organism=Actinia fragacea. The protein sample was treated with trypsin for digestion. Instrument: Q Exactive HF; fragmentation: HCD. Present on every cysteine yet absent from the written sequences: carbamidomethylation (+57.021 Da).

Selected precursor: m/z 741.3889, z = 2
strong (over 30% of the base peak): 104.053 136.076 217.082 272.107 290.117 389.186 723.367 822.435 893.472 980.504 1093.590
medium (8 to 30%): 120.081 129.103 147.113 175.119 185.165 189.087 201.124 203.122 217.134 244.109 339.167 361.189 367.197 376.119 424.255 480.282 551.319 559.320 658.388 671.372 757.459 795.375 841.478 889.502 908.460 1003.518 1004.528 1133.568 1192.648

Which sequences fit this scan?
{"ASMVLSAVGDALGYK": "high, 99%"}

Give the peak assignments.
[(147.113, "y1"), (367.197, "y3"), (480.282, "y4"), (551.319, "y5"), (723.367, "y7"), (822.435, "y8"), (893.472, "y9"), (980.504, "y10"), (1093.590, "y11"), (1192.648, "y12"), (290.117, "b3"), (389.186, "b4"), (129.103, "y1-H2O"), (272.107, "b3-H2O"), (361.189, "a4"), (201.124, "internal-LS"), (104.053, "Imm-M"), (136.076, "Imm-Y")]

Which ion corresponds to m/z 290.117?
That's b3 at m/z 290.117, in other words the first 3 residues (ASM), charge 1+.

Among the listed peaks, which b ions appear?
b3 and b4.

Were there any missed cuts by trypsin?
There are none.

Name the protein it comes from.
ADP-ribosylhydrolase ARH1 (LOC116298878, A0A6P8I7S4, Actinia tenebrosa), residues 7 to 21.